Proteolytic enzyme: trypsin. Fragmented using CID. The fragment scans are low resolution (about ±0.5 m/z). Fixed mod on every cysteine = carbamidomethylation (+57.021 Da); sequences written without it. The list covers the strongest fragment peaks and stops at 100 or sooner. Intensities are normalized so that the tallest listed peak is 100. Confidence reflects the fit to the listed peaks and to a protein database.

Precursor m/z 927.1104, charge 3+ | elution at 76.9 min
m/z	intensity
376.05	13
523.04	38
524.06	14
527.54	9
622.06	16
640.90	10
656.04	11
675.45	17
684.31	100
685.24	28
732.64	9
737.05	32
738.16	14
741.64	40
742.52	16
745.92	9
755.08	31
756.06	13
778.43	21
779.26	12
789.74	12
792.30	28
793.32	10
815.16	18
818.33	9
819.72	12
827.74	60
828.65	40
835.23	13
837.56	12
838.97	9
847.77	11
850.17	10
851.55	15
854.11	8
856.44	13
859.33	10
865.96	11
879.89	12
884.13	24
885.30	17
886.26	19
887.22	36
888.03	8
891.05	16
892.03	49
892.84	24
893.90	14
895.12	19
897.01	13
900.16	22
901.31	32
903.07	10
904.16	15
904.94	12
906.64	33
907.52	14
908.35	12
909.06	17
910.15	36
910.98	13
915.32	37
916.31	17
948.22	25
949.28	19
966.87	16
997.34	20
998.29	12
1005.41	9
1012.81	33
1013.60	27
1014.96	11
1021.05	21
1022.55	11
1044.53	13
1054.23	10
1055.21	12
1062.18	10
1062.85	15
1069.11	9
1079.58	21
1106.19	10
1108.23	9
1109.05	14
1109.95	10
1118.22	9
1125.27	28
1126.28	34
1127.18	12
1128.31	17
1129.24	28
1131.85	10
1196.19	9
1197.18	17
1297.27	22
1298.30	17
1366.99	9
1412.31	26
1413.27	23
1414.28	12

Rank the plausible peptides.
{"ELDGIQVELQATDPSEM(+15.99)GLDVFNSR": "firm"}

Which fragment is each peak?
376.05: y3
523.04: y4
524.06: y4 iso1
622.06: y5
656.04: b6
684.31: y12++
737.05: y6
738.16: y6 iso1
741.64: y13++
755.08: b7 or b14++
792.30: y14++
827.74: y15++
850.17: y7
884.13: b8
885.30: b8 iso1
892.03: y16++
948.22: y17++
997.34: b9
998.29: b9 iso1
1012.81: y18++
1054.23: y9
1062.18: y19++
1125.27: b10
1126.28: y20++

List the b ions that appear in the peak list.
b6, b8, b9 and b10.

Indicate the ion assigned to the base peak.
Assignment for m/z 684.31: y12++, i.e. the last 12 residues (PSEMGLDVFNSR), charge 2+.

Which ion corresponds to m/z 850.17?
m/z 850.17 = y7; the last 7 residues (LDVFNSR), charge 1+.